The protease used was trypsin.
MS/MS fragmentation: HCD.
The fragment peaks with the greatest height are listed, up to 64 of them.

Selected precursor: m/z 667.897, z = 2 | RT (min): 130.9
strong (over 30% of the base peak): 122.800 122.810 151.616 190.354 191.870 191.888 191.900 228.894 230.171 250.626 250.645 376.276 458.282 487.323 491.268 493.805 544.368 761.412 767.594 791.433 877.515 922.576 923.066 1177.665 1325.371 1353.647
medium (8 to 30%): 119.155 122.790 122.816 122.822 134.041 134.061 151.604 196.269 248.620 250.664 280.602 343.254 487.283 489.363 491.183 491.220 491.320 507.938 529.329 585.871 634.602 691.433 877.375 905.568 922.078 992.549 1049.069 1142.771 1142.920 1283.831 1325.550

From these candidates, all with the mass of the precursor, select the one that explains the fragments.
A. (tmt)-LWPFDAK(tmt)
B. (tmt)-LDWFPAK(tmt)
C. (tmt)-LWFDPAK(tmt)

It's B: (tmt)-LDWFPAK(tmt). For the b and y ions, the match counts are 4 for A, 8 for B and 6 for C.

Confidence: high
Ions assigned:
cleaved tag	230.171
b1	343.254
y1	376.276
b2	458.282
y3	544.368
y4	691.433
b4	791.433
y5	877.515
y6	992.549